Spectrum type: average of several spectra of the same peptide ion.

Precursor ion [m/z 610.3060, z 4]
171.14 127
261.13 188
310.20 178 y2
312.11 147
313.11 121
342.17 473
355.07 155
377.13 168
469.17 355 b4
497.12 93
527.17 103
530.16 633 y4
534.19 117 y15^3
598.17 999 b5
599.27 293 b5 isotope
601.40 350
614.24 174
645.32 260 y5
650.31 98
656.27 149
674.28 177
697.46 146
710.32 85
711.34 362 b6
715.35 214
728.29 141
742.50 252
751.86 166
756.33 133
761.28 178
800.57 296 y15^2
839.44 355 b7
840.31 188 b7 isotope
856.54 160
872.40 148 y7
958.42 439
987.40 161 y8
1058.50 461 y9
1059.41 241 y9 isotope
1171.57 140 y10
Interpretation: AHLM[Oxidation]EIQVNGGTIADKVDYGYK - high
PTMs: oxidation on M4 | Share of listed intensity explained: 54% | Bonds covered: 11 of 21

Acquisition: The sample under study is from Zea mays. Fragment ions were generated by HCD. MS2 resolution: low (0.5 m/z tolerance).